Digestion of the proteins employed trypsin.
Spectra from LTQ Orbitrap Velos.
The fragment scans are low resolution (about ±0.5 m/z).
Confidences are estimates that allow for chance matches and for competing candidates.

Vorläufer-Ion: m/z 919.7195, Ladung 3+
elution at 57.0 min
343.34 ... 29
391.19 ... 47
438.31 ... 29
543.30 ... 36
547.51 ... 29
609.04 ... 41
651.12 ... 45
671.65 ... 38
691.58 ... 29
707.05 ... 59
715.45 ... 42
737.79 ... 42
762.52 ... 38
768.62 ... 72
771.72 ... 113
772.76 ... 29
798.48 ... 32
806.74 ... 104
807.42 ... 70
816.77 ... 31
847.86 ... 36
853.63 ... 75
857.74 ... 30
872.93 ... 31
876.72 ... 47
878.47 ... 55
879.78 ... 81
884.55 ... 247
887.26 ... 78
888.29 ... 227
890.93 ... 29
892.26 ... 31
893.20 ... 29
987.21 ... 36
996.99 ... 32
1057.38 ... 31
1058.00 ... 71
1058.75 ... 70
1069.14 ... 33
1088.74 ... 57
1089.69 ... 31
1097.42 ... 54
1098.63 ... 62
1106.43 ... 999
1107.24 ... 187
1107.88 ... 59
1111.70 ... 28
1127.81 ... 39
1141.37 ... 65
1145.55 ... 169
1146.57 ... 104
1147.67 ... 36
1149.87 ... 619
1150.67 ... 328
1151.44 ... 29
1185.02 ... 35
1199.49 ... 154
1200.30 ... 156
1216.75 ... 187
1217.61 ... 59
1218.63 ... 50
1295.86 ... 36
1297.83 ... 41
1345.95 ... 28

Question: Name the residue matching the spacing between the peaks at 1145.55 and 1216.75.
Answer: Gap: 71.20 | Match: alanine (A) | Residue mass: 71.04

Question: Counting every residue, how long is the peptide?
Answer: The peptide is 24 residues long.

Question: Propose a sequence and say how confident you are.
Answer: LSC(cam)VSPPGRDAC(cam)LQAGC(cam)C(cam)FDDTDR
Confidence: very strong

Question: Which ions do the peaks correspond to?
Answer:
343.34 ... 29 b3-H2O
391.19 ... 47 ?
438.31 ... 29 ?
543.30 ... 36 ?
547.51 ... 29 b5
609.04 ... 41 ?
651.12 ... 45 b12++
671.65 ... 38 ?
691.58 ... 29 ?
707.05 ... 59 ?
715.45 ... 42 ?
737.79 ... 42 ?
762.52 ... 38 ?
768.62 ... 72 y6
771.72 ... 113 b14++
772.76 ... 29 ?
798.48 ... 32 ?
806.74 ... 104 ?
807.42 ... 70 ?
816.77 ... 31 ?
847.86 ... 36 ?
853.63 ... 75 ?
857.74 ... 30 ?
872.93 ... 31 ?
876.72 ... 47 ?
878.47 ... 55 ?
879.78 ... 81 ?
884.55 ... 247 ?
887.26 ... 78 ?
888.29 ... 227 ?
890.93 ... 29 ?
892.26 ... 31 ?
893.20 ... 29 ?
987.21 ... 36 ?
996.99 ... 32 ?
1057.38 ... 31 ?
1058.00 ... 71 ?
1058.75 ... 70 ?
1069.14 ... 33 b19++
1088.74 ... 57 y8
1089.69 ... 31 y8 13C
1097.42 ... 54 ?
1098.63 ... 62 ?
1106.43 ... 999 y19++
1107.24 ... 187 ?
1107.88 ... 59 ?
1111.70 ... 28 ?
1127.81 ... 39 ?
1141.37 ... 65 ?
1145.55 ... 169 y9
1146.57 ... 104 y9 13C
1147.67 ... 36 ?
1149.87 ... 619 y20++
1150.67 ... 328 ?
1151.44 ... 29 ?
1185.02 ... 35 ?
1199.49 ... 154 y21++
1200.30 ... 156 ?
1216.75 ... 187 y10
1217.61 ... 59 y10 13C
1218.63 ... 50 ?
1295.86 ... 36 ?
1297.83 ... 41 ?
1345.95 ... 28 ?